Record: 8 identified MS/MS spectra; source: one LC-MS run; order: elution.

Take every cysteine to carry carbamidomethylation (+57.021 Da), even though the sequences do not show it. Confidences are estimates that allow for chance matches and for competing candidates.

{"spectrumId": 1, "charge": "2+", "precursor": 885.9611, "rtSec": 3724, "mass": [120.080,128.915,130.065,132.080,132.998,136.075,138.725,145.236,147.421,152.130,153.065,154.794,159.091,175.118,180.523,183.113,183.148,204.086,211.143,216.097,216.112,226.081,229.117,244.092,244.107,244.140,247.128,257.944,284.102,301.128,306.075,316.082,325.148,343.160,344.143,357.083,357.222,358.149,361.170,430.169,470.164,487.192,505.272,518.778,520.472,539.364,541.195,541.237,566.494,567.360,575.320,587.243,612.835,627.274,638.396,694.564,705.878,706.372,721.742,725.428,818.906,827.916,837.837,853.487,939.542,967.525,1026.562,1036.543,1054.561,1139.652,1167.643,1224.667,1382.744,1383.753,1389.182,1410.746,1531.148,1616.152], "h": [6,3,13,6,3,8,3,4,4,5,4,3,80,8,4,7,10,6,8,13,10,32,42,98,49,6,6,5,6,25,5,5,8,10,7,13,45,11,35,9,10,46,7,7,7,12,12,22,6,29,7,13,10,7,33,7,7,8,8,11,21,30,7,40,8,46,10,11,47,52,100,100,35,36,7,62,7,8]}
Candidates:
1. ISRPIASQNSLGWNEV (firm, 99%)
Precursor error: +0.9 ppm; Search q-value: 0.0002
Ions assigned:
159.091	W immonium
183.113	b2-H2O
183.148	int. PI-CO
211.143	int. PI
216.097	int. SQ
216.112	int. GW-CO
226.081	int. NE-H2O
229.117	y2-H2O
244.092	int. NE
244.107	int. GW
244.140	int. SR
247.128	y2
301.128	int. WN
343.160	y3-H2O
344.143	y3-NH3
357.222	b3
358.149	int. GWN
361.170	y3
430.169	int. WNE
487.192	int. GWNE
518.778	b10-H2O++
539.364	a5
567.360	b5
575.320	b11-H2O++
587.243	y5-NH3
612.835	b12++
638.396	b6
705.878	b13++
725.428	b7
818.906	b15-NH3++
853.487	b8
967.525	b9
1026.562	a10
1036.543	b10-H2O
1054.561	b10
1139.652	a11
1167.643	b11
1224.667	b12
1382.744	a13
1383.753	a13 13C
1410.746	b13

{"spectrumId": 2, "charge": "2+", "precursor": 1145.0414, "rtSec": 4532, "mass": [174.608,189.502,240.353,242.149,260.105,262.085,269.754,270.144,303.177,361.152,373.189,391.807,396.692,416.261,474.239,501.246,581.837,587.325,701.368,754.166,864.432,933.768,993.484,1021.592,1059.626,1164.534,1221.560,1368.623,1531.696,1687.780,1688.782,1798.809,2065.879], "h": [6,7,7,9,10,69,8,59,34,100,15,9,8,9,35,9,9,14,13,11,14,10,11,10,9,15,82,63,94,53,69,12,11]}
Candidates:
1. TCVLQGVYFGGNEYNGNLGAR (firm, 99%)
Precursor error: +1.7 ppm; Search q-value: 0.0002
Ions assigned:
242.149	int. LQ
260.105	int. CV
262.085	b2
303.177	y3
361.152	b3
373.189	int. CVL
416.261	y4
474.239	b4
501.246	int. CVLQ
587.325	y6
701.368	y7
864.432	y8
993.484	y9
1164.534	y11
1221.560	y12
1368.623	y13
1531.696	y14
1687.780	y16
1688.782	y16 13C
1798.809	y17-NH3

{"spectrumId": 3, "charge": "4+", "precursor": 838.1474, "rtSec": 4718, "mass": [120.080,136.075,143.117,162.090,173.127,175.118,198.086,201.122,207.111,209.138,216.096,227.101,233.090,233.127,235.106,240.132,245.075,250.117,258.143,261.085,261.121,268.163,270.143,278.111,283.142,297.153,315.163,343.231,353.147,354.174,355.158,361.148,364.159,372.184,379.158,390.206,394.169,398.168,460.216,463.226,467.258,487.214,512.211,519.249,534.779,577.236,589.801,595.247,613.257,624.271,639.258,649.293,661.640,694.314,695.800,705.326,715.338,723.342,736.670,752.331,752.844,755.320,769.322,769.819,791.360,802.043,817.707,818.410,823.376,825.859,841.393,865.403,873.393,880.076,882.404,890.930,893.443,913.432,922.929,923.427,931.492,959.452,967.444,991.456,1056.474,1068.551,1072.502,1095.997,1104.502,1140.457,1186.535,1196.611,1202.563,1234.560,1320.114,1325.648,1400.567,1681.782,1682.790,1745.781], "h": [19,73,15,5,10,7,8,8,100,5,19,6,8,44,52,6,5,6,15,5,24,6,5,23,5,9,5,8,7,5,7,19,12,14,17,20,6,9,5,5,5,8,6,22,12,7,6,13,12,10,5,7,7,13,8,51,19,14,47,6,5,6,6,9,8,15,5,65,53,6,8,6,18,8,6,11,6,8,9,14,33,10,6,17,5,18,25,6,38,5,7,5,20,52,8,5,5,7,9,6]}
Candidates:
1. SFYNTVGIPYPEHVGM(ox)SEEQHLLWETNR (firm, 99%)
Precursor error: +2.8 ppm; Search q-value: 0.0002
Ions assigned:
120.080	F immonium
136.075	Y immonium
173.127	int. TV-CO
175.118	y1
198.086	int. NT-H2O
201.122	int. TV
207.111	a2
216.096	int. NT
227.101	int. PE
233.127	int. PY-CO
235.106	b2
240.132	int. TVG-H2O
250.117	int. YN-CO
258.143	int. TVG
261.121	int. PY
268.163	int. GIP
278.111	int. YN
297.153	int. NTV-H2O
315.163	int. NTV
361.148	int. YNT-H2O
364.159	int. PEH
372.184	int. NTVG
379.158	int. YNT
390.206	y3
398.168	b3
463.226	int. PEHV
487.214	int. PYPE
512.211	b4
519.249	y4
534.779	y8++
589.801	y9-H2O++
595.247	b5-H2O
613.257	b5
624.271	int. PYPEH
694.314	b6-H2O
705.326	y5
723.342	int. PYPEHV
736.670	y18+++
818.410	y6
823.376	y20+++
841.393	y14-CH4SO++
865.403	b8-NH3
873.393	y14++
880.076	y22+++
882.404	b23+++
890.930	y15-CH4SO++
922.929	y15++
923.427	y15++ 13C
931.492	y7
959.452	y16-CH4SO++
991.456	y16++
1068.551	y8
1072.502	y18-CH4SO++
1095.997	y18-NH3++
1104.502	y18++
1196.611	y9
1202.563	y20-CH4SO++
1234.560	y20++
1325.648	y10
1681.782	y14-CH4SO
1682.790	y14-CH4SO 13C
1745.781	y14

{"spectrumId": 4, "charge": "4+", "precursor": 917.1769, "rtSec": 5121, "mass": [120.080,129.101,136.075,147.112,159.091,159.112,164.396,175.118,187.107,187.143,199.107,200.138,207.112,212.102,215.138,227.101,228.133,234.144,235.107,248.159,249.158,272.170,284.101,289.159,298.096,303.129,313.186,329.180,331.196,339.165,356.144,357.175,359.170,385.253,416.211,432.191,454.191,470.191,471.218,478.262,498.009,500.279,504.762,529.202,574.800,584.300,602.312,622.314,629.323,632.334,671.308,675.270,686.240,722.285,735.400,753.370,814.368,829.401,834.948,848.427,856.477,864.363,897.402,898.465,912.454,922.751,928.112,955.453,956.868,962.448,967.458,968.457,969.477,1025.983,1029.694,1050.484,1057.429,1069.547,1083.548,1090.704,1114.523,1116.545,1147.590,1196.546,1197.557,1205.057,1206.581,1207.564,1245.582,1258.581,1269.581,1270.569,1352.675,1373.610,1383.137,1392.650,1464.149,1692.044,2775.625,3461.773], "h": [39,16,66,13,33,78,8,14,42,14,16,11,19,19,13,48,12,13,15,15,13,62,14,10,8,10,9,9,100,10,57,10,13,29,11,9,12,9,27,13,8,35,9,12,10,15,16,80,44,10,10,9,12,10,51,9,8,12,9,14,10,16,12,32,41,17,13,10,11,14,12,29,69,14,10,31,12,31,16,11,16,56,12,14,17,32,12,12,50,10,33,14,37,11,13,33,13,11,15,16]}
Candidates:
1. SVSTNIWNPEEPNFIQCHCPATGQYLGSFPSK (good, 90%)
Precursor error: +1.9 ppm; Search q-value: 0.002
Ions assigned:
120.080	F immonium
129.101	y1-H2O
136.075	Y immonium
147.112	y1
159.091	W immonium
159.112	a2
187.107	b2
234.144	y2
303.129	int. STN
313.186	y3-H2O
329.180	int. TNI
331.196	y3
356.144	int. PEE
357.175	b4-H2O
359.170	int. PNF
416.211	int. STNI
471.218	b5-H2O
478.262	y4
504.762	y9-H2O++
584.300	b6-H2O
602.312	b6
622.314	y6
735.400	y7
898.465	y8
1025.983	y18++
1083.548	y10
1196.546	y21-NH3++
1205.057	y21++
1269.581	y22++
1352.675	y13
1373.610	y24-H2O++

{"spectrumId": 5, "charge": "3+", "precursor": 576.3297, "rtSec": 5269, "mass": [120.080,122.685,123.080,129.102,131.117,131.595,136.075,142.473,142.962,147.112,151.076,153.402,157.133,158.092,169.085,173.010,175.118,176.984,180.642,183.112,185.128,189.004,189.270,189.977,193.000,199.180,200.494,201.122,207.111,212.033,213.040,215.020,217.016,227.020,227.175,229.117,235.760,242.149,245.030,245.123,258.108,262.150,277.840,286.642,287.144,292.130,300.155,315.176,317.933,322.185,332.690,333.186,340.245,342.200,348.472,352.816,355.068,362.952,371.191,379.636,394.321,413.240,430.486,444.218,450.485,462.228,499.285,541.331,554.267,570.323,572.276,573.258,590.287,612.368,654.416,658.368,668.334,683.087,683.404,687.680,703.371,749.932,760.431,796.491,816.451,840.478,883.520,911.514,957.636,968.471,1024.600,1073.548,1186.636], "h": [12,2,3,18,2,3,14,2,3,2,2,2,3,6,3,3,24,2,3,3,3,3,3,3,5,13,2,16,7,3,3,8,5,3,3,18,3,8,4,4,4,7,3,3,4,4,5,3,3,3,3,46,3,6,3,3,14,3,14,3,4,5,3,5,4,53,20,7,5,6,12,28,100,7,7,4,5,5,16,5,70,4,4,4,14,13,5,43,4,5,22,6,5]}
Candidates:
1. IDLAKLDAALLQEASR (firm, 99%)
Precursor error: +2.8 ppm; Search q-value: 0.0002
Ions assigned:
157.133	int. LA-CO
158.092	y1-NH3
175.118	y1
185.128	int. LA
199.180	int. LL-CO
201.122	a2
227.175	int. LL
229.117	b2
242.149	int. LQ
245.123	y2-NH3
258.108	int. QE
262.150	y2
286.642	y5-H2O++
300.155	int. DLA
315.176	y3-H2O
333.186	y3
342.200	b3
371.191	int. LQE
413.240	b4
444.218	y4-H2O
462.228	y4
541.331	b5
570.323	parent-H2O+++
572.276	y5-H2O
573.258	y5-NH3
590.287	y5
654.416	b6
703.371	y6
749.932	y14++
816.451	y7
840.478	b8
883.520	a9
911.514	b9
1024.600	b10
1073.548	y10
1186.636	y11

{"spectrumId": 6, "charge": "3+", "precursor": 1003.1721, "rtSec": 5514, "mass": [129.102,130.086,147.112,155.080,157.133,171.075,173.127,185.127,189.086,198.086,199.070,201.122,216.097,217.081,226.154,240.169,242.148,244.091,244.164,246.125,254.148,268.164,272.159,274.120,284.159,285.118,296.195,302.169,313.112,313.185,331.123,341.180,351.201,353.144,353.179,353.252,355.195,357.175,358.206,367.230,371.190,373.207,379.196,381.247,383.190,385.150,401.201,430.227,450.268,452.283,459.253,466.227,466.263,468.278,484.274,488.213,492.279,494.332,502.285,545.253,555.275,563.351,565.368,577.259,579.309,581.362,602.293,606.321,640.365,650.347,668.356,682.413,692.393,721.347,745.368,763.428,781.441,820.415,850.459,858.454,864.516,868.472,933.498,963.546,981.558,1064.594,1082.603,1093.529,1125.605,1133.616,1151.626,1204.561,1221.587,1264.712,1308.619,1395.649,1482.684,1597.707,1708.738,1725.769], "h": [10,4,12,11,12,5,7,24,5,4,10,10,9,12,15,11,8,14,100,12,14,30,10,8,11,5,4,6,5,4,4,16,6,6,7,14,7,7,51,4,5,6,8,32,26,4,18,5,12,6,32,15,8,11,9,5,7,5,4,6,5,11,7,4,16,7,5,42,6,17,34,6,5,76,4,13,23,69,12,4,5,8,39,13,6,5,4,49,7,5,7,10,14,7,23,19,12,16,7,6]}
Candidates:
1. LASEPGIISITSLQDSSSQCIVDFTNPK (firm, 99%)
Precursor error: +3.0 ppm; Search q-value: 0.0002
Ions assigned:
129.102	y1-H2O
130.086	y1-NH3
147.112	y1
155.080	int. PG
157.133	a2
171.075	int. TS-H2O
173.127	int. IS-CO
185.127	b2
189.086	int. TS
198.086	int. SQ-H2O
199.070	int. SE-H2O
201.122	int. IS
216.097	int. SQ
217.081	int. SE
226.154	y2-H2O
242.148	int. LQ
244.091	int. QD
244.164	y2
246.125	int. CI-CO
254.148	b3-H2O
268.164	int. PGI
272.159	b3
274.120	int. CI
284.159	int. SIT-H2O
302.169	int. SIT
313.112	int. QDS-H2O
331.123	int. QDS
341.180	y3-NH3
357.175	int. LQD
358.206	y3
373.207	a4
381.247	int. PGII
383.190	b4-H2O
401.201	b4
430.227	int. TSLQ
459.253	y4
468.278	int. PGIIS
488.213	int. CIVD
555.275	b6
581.362	int. PGIISI
602.293	y10-H2O++
606.321	y5
640.365	a7
650.347	b7-H2O
668.356	b7
721.347	y6
763.428	b8-H2O
781.441	b8
820.415	y7
850.459	b9-H2O
868.472	b9
933.498	y8
963.546	b10-H2O
981.558	b10
1064.594	b11-H2O
1082.603	b11
1093.529	y9
1151.626	b12-H2O
1204.561	y10-NH3
1221.587	y10
1264.712	b13-H2O
1308.619	y11
1395.649	y12
1482.684	y13
1597.707	y14
1708.738	y15-NH3
1725.769	y15

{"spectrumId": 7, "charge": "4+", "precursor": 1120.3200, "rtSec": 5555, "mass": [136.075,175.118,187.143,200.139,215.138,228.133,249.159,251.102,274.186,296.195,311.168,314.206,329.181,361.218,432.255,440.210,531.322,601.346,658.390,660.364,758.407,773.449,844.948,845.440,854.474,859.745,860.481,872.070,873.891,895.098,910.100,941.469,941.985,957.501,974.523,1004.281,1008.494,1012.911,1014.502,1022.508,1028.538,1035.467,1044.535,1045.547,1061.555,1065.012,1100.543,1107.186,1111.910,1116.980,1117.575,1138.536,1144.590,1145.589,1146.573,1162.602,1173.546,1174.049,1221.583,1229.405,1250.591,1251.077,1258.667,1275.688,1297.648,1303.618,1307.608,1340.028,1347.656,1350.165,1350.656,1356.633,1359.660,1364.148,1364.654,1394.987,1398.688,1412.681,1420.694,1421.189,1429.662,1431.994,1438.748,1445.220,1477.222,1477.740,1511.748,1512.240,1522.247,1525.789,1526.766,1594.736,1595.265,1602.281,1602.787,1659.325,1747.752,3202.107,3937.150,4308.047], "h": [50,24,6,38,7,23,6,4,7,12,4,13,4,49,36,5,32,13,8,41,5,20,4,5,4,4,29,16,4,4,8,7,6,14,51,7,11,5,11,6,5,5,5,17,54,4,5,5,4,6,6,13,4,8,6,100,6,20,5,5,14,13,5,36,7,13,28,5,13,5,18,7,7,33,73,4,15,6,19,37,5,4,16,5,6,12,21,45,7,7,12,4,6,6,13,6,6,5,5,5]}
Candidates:
1. NLTENYEIETGREVNDLHFAPNGILLSYITSNSLEVASVR (firm, 99%)
Precursor error: +2.4 ppm; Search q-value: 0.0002
Ions assigned:
136.075	Y immonium
175.118	y1
187.143	int. LT-CO
200.139	a2
215.138	int. LT
228.133	b2
251.102	int. SY
274.186	y2
296.195	int. LLS-H2O
311.168	b3-H2O
314.206	int. LLS
329.181	b3
361.218	y3
432.255	y4
440.210	b4-H2O
531.322	y5
660.364	y6
773.449	y7
860.481	y8
872.070	b23+++
957.501	y9-NH3
974.523	y9
1044.535	y10-NH3
1061.555	y10
1144.590	y11-H2O
1162.602	y11
1173.546	b20++
1258.667	y12-NH3
1275.688	y12
1307.608	b23++
1364.148	b24++
1364.654	b24++ 13C
1438.748	y13
1477.222	b26++
1511.748	b27-H2O++
1512.240	b27-NH3++
1525.789	y14
1602.281	b28++
1602.787	b28++ 13C

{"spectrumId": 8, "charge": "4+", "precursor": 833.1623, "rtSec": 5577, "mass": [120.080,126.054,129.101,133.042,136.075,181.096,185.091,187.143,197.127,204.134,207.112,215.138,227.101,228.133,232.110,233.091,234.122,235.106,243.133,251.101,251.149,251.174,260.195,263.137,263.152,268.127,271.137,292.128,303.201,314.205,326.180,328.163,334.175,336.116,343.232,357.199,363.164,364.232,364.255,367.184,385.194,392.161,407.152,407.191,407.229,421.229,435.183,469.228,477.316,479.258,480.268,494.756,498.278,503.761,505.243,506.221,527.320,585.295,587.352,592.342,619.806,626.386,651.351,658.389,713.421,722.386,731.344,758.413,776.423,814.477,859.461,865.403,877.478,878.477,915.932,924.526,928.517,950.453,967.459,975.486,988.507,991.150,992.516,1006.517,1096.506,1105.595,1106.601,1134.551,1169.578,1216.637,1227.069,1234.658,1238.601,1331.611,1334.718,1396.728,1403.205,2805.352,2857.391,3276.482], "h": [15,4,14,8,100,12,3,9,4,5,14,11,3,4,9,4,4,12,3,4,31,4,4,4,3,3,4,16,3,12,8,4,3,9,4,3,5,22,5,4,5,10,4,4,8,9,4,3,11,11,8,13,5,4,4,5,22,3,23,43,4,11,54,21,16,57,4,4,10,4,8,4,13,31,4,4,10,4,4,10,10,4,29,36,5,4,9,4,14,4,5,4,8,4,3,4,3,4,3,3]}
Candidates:
1. IHILDPSTEYCVGDYVAYQLNGVAPFM(ox)IK (firm, 99%)
Precursor error: +1.6 ppm; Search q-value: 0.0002
Ions assigned:
120.080	F immonium
129.101	y1-H2O
133.042	C(cam) immonium
136.075	Y immonium
185.091	int. PS
207.112	int. AY-CO
228.133	int. LN
235.106	int. AY
251.149	b2
260.195	y2
263.137	int. YV
271.137	int. NGV
292.128	int. YQ
326.180	y5++
334.175	int. YVA
336.116	int. GDY
343.232	y3-CH4SO
363.164	int. AYQ
364.232	b3
392.161	int. PFM(ox)
407.229	y3
435.183	int. VGDY
477.316	b4
479.258	int. HILD
494.756	b9-H2O++
503.761	b9++
505.243	int. PFM(ox)I
585.295	b10++
587.352	y5-CH4SO
592.342	b5
651.351	y5
658.389	y6-CH4SO
722.386	y6
758.413	b7-H2O
776.423	b7
814.477	y8-CH4SO
859.461	b8-H2O
877.478	b8
878.477	y8
928.517	y9-CH4SO
967.459	b17++
975.486	y9-NH3
988.507	b9-H2O
992.516	y9
1006.517	b9
1105.595	y10
1169.578	b10
1216.637	y11-NH3
1227.069	y21++
1331.611	b24-NH3++
1396.728	y12

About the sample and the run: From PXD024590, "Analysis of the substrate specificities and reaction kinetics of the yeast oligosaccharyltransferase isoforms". The sample was prepared from Saccharomyces cerevisiae. Experimental condition: strain: BY4742 derivative; material: purified oligosaccharyltransferase complex; genotype: OST3 complex only (ost6 deletion, OST3 overexpression, OST4-1D4 tag); extract: tryptic peptides, EndoH deglycosylated. The digesting enzyme was trypsin. Acquisition: HCD on Q Exactive.